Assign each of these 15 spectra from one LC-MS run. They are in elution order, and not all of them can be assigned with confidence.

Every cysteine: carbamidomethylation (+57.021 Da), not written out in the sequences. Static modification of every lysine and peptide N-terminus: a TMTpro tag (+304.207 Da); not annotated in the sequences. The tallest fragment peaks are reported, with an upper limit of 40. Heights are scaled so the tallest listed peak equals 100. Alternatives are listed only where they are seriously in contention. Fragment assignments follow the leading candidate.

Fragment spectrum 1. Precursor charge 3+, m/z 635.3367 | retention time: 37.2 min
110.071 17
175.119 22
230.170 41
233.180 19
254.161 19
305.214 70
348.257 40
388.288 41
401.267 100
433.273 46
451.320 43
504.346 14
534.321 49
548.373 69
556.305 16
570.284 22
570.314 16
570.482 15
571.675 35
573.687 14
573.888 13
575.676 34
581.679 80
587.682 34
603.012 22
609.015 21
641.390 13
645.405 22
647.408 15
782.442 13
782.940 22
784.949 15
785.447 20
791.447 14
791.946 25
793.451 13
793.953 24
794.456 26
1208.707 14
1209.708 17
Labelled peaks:
- tag ion, 305.214
- y4++, 401.267
- b1, 433.273
- y1, 451.320
- b2, 534.321
- y2, 548.373
- b5-CH4SO, 785.447
Suggested sequence: QTPM[+15.9949]ASS[+79.9663]PRPK
Estimated probability: 80%
Other possibilities: QTPM[+15.9949]AS[+79.9663]SPRPK, probability 15%
The fragments leave the site open.
Taxon: Homo sapiens

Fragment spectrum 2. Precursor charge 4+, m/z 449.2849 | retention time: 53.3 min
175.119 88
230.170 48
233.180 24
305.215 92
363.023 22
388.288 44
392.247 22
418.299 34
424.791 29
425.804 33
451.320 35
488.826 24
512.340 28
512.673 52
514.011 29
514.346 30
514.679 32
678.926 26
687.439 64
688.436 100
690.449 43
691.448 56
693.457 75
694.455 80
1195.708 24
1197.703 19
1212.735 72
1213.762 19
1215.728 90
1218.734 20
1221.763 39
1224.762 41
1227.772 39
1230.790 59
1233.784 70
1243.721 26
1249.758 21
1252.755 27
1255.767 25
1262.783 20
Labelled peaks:
- y1, 175.119
- tag ion, 305.215
- b1, 418.299
- precursor-H3PO4++++, 424.791
- b2++, 425.804
- b4-H3PO4++, 488.826
Suggested sequence: LKGS[+79.9663]IKR
Estimated probability: 85%
Other possibilities: LKGS[+79.9663]LKR, probability 5%
The I/L forms fit the peaks equally well.
Matched intensity: 17%

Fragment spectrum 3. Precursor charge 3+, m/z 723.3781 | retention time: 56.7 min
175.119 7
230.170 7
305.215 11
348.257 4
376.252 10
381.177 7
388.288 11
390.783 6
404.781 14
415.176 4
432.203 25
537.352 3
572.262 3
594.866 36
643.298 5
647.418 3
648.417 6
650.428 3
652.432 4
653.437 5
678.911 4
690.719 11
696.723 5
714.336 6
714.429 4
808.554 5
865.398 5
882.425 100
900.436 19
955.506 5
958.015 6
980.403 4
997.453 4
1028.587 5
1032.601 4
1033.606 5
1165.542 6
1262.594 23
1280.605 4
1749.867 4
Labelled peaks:
- y1, 175.119
- tag ion, 305.215
- a1, 348.257
- b1, 376.252
- internal PPAD, 381.177
- b2++, 404.781
- y3-NH3, 415.176
- y3, 432.203
- b5++, 537.352
- y5-H3PO4, 572.262
- b6++, 594.866
- y6-H3PO4, 643.298
- b8++, 678.911
- precursor-H3PO4+++, 690.719
- y7-H3PO4, 714.336
- b9++, 714.429
- b2, 808.554
- y9-H3PO4, 882.425
- y9, 980.403
- y10-H3PO4, 997.453
- y12-H3PO4, 1165.542
- y13-H3PO4, 1262.594
Suggested sequence: AKPPADPAAAAS[+79.9663]PCR
Estimated probability: 99%
Other possibilities: n/a
Matched intensity: 73% | Taxon: Homo sapiens

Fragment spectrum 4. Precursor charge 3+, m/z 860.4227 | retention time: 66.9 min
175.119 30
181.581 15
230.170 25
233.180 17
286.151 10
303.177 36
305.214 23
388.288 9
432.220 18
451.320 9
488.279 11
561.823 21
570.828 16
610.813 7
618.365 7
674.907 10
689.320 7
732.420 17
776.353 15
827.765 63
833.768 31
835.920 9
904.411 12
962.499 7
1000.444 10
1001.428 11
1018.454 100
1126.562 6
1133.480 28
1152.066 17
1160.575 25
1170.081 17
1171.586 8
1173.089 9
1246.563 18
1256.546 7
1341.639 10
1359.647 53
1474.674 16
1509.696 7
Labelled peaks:
- y1, 175.119
- y2-NH3, 286.151
- y2, 303.177
- tag ion, 305.214
- y3, 432.220
- b3-H3PO4, 488.279
- b6-H3PO4++, 561.823
- b6++, 610.813
- b7-H3PO4++, 618.365
- b8-H3PO4++, 674.907
- y5, 689.320
- b9-H3PO4++, 732.420
- y6, 776.353
- precursor-H3PO4+++, 827.765
- y7, 904.411
- y8-H2O, 1000.444
- y8-NH3, 1001.428
- y8, 1018.454
- y9, 1133.480
- y10, 1246.563
- y11-H2O, 1341.639
- y11, 1359.647
- y12, 1474.674
Suggested sequence: GGS[+79.9663]SKDLLDNQSQEEQR
Estimated probability: 85%
Other possibilities: GGSS[+79.9663]KDLLDNQSQEEQR, probability 15%
The fragments leave the site open.
Matched intensity: 69% | Taxon: Homo sapiens

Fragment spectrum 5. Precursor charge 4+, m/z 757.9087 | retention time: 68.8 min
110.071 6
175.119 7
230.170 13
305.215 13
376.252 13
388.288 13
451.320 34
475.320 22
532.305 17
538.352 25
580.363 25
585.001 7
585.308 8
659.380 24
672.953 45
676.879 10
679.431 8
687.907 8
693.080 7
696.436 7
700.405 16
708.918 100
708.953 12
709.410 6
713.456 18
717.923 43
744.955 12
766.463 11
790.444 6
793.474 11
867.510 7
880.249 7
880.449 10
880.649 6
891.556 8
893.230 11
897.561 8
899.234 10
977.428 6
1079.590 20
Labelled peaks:
- immonium H, 110.071
- tag ion, 305.215
- b1, 376.252
- y1, 451.320
- b3-H3PO4, 532.305
- y2, 580.363
- b10+++, 585.308
- y3, 679.431
- y4, 766.463
- y5, 867.510
- y7, 1079.590
Suggested sequence: ASS[+79.9663]PIKQSHEPVPDTSVEK
Estimated probability: 80%
Other possibilities: AS[+79.9663]SPIKQSHEPVPDTSVEK, probability 10%; ASSPIKQS[+79.9663]HEPVPDTSVEK, probability 5%
The fragments leave the site open.
Taxon: Homo sapiens

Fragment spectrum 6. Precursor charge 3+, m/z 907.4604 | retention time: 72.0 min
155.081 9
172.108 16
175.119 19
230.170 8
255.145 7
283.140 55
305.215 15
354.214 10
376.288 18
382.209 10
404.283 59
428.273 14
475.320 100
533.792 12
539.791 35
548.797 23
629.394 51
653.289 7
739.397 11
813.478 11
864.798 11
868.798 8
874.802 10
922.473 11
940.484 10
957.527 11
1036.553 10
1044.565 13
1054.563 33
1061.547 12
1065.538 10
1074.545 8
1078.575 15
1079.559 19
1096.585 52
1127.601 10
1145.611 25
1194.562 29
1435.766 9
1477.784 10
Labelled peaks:
- internal PG, 155.081
- y1, 175.119
- internal PGQ, 283.140
- tag ion, 305.215
- a1, 376.288
- internal PGQV, 382.209
- b1, 404.283
- y3, 428.273
- b2, 475.320
- y11-H3PO4++, 548.797
- b4, 629.394
- y15-H3PO4++, 739.397
- b6, 813.478
- precursor-H3PO4+++, 874.802
- b8, 957.527
- b9, 1044.565
- y23-H3PO4++, 1074.545
- y11-H3PO4, 1096.585
- b10-H2O, 1127.601
- b10, 1145.611
- y11, 1194.562
- y15-H3PO4, 1477.784
Suggested sequence: VAPGPSSGSTPGQVPGSSALSS[+79.9663]PRR
Estimated probability: 60%
Other possibilities: VAPGPSSGSTPGQVPGSSALS[+79.9663]SPRR, probability 10%; VAPGPSSGSTPGQVPGSS[+79.9663]ALSSPRR, probability 10%; VAPGPSSGSTPGQVPGS[+79.9663]SALSSPRR, probability 10%
The fragments leave the site open.
Taxon: Homo sapiens

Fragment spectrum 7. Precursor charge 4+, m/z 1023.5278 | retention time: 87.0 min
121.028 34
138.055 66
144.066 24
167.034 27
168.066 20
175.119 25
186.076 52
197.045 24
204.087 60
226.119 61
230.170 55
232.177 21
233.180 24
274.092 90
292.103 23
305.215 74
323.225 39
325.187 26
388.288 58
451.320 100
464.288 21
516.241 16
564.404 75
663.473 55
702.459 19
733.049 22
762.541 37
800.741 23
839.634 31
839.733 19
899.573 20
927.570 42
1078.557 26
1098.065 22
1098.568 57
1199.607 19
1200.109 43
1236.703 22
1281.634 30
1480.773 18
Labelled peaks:
- tag ion, 305.215
- internal PQV, 325.187
- y1, 451.320
- b5++, 464.288
- y2, 564.404
- y3, 663.473
- b3, 702.459
- y4, 762.541
- a5, 899.573
- b5, 927.570
- b8, 1236.703
- b10, 1480.773
Suggested sequence: RIQPQPPDEDGDHS[+79.9663]DKEDEQPQVVVLK
Estimated probability: 90%
Other possibilities: n/a
Matched intensity: 33% | Taxon: Homo sapiens

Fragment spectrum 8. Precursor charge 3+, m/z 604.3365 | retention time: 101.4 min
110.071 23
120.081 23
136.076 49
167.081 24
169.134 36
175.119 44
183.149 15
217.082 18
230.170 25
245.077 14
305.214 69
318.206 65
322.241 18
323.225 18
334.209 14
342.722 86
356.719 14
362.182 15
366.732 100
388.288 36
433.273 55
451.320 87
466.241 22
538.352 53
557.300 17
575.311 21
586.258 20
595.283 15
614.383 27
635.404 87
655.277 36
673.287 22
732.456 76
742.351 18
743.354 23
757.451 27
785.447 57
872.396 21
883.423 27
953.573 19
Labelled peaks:
- tag ion, 305.214
- y3++, 318.206
- y4++, 366.732
- y1, 451.320
- y2, 538.352
- b3-H3PO4, 575.311
- b2, 586.258
- y3, 635.404
- b3-H2O, 655.277
- b3, 673.287
- y4, 732.456
- b5-H3PO4, 785.447
- b5, 883.423
Suggested sequence: S[+79.9663]NSPLPVPPSK
Estimated probability: 90%
Other possibilities: SNS[+79.9663]PLPVPPSK, probability 10%
The fragments leave the site open.
Matched intensity: 50% | Taxon: Homo sapiens

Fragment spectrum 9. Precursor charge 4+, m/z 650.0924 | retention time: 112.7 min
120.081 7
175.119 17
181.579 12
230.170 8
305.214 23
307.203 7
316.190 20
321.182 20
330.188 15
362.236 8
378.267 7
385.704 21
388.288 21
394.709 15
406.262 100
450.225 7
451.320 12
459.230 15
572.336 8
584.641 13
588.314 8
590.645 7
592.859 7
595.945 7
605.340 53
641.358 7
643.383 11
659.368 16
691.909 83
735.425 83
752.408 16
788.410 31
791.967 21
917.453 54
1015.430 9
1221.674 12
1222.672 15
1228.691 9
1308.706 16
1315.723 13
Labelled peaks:
- immonium F, 120.081
- y1, 175.119
- tag ion, 305.214
- a1, 378.267
- b1, 406.262
- b3-H3PO4, 572.336
- y5-NH3, 588.314
- y7++, 592.859
- y5, 605.340
- y8++, 643.383
- b4-H3PO4, 659.368
- y9++, 691.909
- y10++, 735.425
- y6, 752.408
- b5-H3PO4, 788.410
- y11++, 791.967
- b6-H3PO4, 917.453
- b6, 1015.430
Suggested sequence: TPS[+79.9663]SEEISPTKFPGLYR
Estimated probability: 50%
Other possibilities: TPSS[+79.9663]EEISPTKFPGLYR, probability 50%
The fragments leave the site open.
Taxon: Homo sapiens

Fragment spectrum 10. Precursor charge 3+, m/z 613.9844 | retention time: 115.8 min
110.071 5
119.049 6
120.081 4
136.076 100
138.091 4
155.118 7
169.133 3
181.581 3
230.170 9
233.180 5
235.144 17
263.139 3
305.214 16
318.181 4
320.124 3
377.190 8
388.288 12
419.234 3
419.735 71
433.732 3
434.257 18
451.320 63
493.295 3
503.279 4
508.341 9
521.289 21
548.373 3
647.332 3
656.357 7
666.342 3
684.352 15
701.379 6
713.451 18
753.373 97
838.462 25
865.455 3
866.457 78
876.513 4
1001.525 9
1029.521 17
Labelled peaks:
- immonium Y, 136.076
- internal YV-CO, 235.144
- internal YV, 263.139
- tag ion, 305.214
- b1, 434.257
- y1, 451.320
- a2, 493.295
- b2-H2O, 503.279
- b2, 521.289
- a3, 656.357
- b3-H2O, 666.342
- b3, 684.352
- y3, 713.451
- b4-H3PO4, 753.373
- b5-H3PO4, 866.457
- y4, 876.513
- b6-H3PO4, 1029.521
Suggested sequence: ESYS[+79.9663]IYVYK
Estimated probability: 99%
Other possibilities: n/a
Matched intensity: 70%

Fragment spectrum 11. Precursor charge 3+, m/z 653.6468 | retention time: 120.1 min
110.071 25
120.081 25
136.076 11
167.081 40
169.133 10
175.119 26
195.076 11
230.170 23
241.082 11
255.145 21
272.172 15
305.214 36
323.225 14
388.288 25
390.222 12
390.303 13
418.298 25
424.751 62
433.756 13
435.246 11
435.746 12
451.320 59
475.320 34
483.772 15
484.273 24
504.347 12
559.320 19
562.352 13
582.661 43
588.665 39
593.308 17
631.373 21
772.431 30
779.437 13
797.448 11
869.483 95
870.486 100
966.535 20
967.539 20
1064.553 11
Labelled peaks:
- y1, 175.119
- y2-NH3, 255.145
- y2, 272.172
- tag ion, 305.214
- a1, 390.303
- b1, 418.298
- y9++, 435.246
- y9++ 13C, 435.746
- b2, 475.320
- y10++, 483.772
- y5, 559.320
- b3, 562.352
- b4-H3PO4, 631.373
- y8, 772.431
- y9, 869.483
- y9 13C, 870.486
- y10, 966.535
- y10 13C, 967.539
Suggested sequence: LGSS[+79.9663]PS[+79.9663]PPGGVSSLPR
Estimated probability: 98%
Other possibilities: n/a
Matched intensity: 51% | Taxon: Homo sapiens

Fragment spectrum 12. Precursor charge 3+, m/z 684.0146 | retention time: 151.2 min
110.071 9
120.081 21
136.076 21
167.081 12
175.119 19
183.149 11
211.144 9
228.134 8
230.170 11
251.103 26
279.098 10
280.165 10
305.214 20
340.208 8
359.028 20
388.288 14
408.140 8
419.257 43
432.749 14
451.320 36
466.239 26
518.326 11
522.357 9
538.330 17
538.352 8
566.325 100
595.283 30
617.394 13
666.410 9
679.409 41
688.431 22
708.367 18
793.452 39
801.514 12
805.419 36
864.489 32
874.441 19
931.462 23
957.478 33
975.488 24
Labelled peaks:
- immonium F, 120.081
- immonium Y, 136.076
- y1, 175.119
- internal PI-CO, 183.149
- internal PI, 211.144
- internal LN, 228.134
- tag ion, 305.214
- b1, 419.257
- y3, 466.239
- a2, 538.330
- b2, 566.325
- y4, 595.283
- b3, 679.409
- y5, 708.367
- b4, 793.452
- y6, 805.419
- b5, 864.489
- y7-H3PO4, 874.441
- y8-H3PO4, 975.488
Suggested sequence: NFLNALTS[+79.9663]PIEYQR
Estimated probability: 90%
Other possibilities: NFLNALT[+79.9663]SPIEYQR, probability 10%
The fragments leave the site open.
Matched intensity: 63% | Taxon: Homo sapiens

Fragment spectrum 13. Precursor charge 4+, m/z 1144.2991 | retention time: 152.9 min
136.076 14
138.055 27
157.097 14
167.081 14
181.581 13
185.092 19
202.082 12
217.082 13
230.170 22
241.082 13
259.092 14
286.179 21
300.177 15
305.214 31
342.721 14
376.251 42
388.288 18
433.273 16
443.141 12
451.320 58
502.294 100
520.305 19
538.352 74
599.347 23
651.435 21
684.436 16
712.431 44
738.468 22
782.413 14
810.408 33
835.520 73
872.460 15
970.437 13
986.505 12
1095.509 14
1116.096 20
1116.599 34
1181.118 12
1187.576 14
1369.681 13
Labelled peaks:
- immonium Y, 136.076
- internal PS-CO, 157.097
- internal PS-H2O, 167.081
- internal PS, 185.092
- internal NS, 202.082
- internal SE, 217.082
- internal EE-H2O, 241.082
- internal EE, 259.092
- tag ion, 305.214
- b1, 376.251
- b2, 433.273
- y1, 451.320
- b3-H3PO4, 502.294
- y2, 538.352
- b4-H3PO4, 599.347
- y3, 651.435
- b5-H3PO4, 712.431
- y4, 738.468
- a5, 782.413
- b5, 810.408
- y5, 835.520
- b6-H3PO4, 872.460
- b6, 970.437
- b7-H3PO4, 986.505
- y17++, 1116.096
- y17++ 13C, 1116.599
- b9-H3PO4, 1187.576
Suggested sequence: AGS[+79.9663]PLCNSNLQDSEEDIEPSYSLFREDTSLPSLSK
Estimated probability: 90%
Other possibilities: n/a
Matched intensity: 78% | Taxon: Homo sapiens

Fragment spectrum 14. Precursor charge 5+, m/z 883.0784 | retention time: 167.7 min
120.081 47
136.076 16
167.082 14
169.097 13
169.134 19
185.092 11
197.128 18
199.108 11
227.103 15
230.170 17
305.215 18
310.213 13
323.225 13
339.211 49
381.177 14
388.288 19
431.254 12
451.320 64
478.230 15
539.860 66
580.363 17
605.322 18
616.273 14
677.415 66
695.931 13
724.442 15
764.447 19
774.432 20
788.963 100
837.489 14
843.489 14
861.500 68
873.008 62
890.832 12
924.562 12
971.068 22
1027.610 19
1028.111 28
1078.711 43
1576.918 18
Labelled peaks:
- immonium F, 120.081
- internal PS-H2O, 167.082
- internal PA, 169.097
- internal PV-CO, 169.134
- internal PS, 185.092
- internal PV, 197.128
- internal EP-CO, 199.108
- internal EP, 227.103
- tag ion, 305.215
- internal PVL, 310.213
- y3++, 339.211
- internal PPAD, 381.177
- y5++, 431.254
- y1, 451.320
- internal PPPAD, 478.230
- b4++, 539.860
- y2, 580.363
- y3, 677.415
- b7++, 695.931
- b8++, 724.442
- y4, 764.447
- b9++, 788.963
- b10++, 837.489
- y5-H2O, 843.489
- y5, 861.500
- b11++, 873.008
- b13++, 971.068
- b14++, 1027.610
- b14++ 13C, 1028.111
- b4, 1078.711
- b9, 1576.918
Suggested sequence: KILDPNTGEPAPVLSS[+79.9663]PPPADVSTFLAFPSPEK
Estimated probability: 55%
Other possibilities: KILDPNTGEPAPVLSSPPPADVS[+79.9663]TFLAFPSPEK, probability 15%; KILDPNTGEPAPVLSSPPPADVST[+79.9663]FLAFPSPEK, probability 10%; KILDPNTGEPAPVLS[+79.9663]SPPPADVSTFLAFPSPEK, probability 5%
The fragments leave the site open.
Taxon: Homo sapiens

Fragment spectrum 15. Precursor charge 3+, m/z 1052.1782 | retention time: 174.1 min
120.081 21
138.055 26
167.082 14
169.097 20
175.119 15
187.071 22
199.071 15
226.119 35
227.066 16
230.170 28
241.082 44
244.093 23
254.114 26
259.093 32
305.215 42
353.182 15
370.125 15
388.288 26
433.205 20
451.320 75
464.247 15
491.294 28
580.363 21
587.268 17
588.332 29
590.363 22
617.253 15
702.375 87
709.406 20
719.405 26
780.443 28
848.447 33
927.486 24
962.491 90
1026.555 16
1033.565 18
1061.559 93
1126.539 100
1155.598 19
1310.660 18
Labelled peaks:
- y1, 175.119
- tag ion, 305.215
- y3, 433.205
- b1, 491.294
- internal PSSVTD, 587.268
- b2, 590.363
- y5-H3PO4, 617.253
- b3, 719.405
- b4, 848.447
- b5, 962.491
- a6, 1033.565
- b6, 1061.559
- y10-H3PO4, 1126.539
- y12-H3PO4, 1310.660
Suggested sequence: WVEENVPSSVTDVALPALLDS[+79.9663]DEER
Estimated probability: 90%
Other possibilities: n/a
Matched intensity: 43% | Taxon: Homo sapiens

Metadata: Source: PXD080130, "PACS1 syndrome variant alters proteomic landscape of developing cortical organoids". Sample from Homo sapiens. The sample: material: cortical organoids. Cleaved with trypsin. Spectra were acquired by HCD fragmentation; the instrument was Orbitrap Fusion Lumos.